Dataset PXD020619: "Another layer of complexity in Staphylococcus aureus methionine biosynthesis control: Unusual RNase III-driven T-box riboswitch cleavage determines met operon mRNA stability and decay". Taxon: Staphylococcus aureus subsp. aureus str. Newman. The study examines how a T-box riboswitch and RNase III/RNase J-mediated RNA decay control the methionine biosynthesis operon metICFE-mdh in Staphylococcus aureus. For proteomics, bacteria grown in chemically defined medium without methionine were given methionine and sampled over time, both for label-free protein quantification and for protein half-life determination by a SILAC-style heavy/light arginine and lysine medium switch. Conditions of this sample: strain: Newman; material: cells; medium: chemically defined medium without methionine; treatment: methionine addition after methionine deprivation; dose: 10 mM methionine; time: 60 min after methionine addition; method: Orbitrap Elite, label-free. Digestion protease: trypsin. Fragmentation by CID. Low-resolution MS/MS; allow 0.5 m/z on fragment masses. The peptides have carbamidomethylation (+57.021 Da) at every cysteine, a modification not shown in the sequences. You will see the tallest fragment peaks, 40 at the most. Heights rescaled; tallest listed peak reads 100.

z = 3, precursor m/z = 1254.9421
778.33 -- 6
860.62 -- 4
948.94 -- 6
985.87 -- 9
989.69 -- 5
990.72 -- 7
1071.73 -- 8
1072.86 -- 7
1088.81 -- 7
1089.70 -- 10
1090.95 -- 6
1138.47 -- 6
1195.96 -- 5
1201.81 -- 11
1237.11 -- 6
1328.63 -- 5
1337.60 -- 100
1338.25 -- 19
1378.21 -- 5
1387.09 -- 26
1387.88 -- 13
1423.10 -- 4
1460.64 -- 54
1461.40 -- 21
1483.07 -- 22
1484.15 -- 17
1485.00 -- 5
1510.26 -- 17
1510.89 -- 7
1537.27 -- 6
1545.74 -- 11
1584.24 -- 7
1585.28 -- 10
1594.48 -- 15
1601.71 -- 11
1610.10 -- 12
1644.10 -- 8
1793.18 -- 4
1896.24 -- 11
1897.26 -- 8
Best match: GSVTSIQAVFVPADDYTDPAPATAFAHLDATTN(+0.98)LER [medium]
Measured neutral mass: 3761.804 Da
Peak labels:
1337.60 → y25^2
1460.64 → y27^2
1387.09 → y26^2
1510.26 → y28^2
1610.10 → y30^2
1545.74 → y29^2
1089.70 → b11
1071.73 → b11-H2O
990.72 → b10
1378.21 → y26-H2O^2